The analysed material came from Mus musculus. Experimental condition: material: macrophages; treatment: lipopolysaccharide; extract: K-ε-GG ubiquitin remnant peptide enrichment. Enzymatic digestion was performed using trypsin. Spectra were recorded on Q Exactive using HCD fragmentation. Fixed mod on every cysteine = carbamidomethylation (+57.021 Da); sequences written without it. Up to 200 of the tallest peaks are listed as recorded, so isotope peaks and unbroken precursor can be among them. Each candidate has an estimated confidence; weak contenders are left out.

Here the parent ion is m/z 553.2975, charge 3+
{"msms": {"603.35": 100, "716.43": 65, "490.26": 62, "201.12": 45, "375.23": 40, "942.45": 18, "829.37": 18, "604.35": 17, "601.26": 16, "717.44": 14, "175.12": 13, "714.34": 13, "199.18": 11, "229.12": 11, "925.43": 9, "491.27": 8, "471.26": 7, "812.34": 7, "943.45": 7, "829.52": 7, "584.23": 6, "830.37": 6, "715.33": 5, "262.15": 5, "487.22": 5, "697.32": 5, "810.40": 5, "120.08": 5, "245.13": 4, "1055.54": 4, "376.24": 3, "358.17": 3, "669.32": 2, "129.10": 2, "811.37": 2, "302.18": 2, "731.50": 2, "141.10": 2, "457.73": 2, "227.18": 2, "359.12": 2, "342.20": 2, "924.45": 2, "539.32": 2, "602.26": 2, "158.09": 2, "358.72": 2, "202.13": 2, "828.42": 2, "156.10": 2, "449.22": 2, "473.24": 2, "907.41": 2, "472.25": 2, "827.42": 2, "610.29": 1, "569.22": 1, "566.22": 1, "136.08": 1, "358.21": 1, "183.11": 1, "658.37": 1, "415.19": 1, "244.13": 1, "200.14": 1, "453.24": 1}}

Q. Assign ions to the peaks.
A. 175.12 -> y1 +R; 262.15 -> y2 +S; 375.23 -> y3 +L; 490.26 -> y4 +D; 603.35 -> y5 +I; 302.18 -> y5 2+; 716.43 -> y6 +L; 358.72 -> y6 2+; 829.52 -> y7 +I; 229.12 -> b2 +DI; 471.26 -> b3 +K(gg); 715.33 -> b5 +DE; 829.37 -> b6 +N; 415.19 -> b6 2+; 942.45 -> b7 +I; 1055.54 -> b8 +L; 158.09 -> y1-NH3; 245.13 -> y2-NH3; 358.21 -> y3-NH3; 472.25 -> y4-H2O; 473.24 -> y4-NH3; 453.24 -> b3-H2O; 697.32 -> b5-H2O; 811.37 -> b6-H2O; 812.34 -> b6-NH3; 924.45 -> b7-H2O; 925.43 -> b7-NH3; 201.12 -> a2; 199.18 -> internal IL-CO; 227.18 -> internal IL; 342.20 -> internal LID; 358.17 -> internal K(gg)D; 359.12 -> internal DEN; 487.22 -> internal K(gg)DE; 601.26 -> internal K(gg)DEN; 202.13 -> a2 isotope; 376.24 -> y3 isotope; 491.27 -> y4 isotope; 602.26 -> internal K(gg)DEN isotope; 604.35 -> y5 isotope; 717.44 -> y6 isotope; 830.37 -> b6 isotope; 943.45 -> b7 isotope

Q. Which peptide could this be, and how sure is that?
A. DIK(gg)DENILIDLSR (confidence 0.99)

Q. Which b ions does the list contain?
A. b2, b3, b5, b6, b7 and b8.

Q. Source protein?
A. Serine/threonine-protein kinase pim-1 (Pim1, P06803), residues 167 to 179.

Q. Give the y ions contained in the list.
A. y1, y2, y3, y4, y5, y6 and y7.

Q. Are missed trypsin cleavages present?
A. It has none.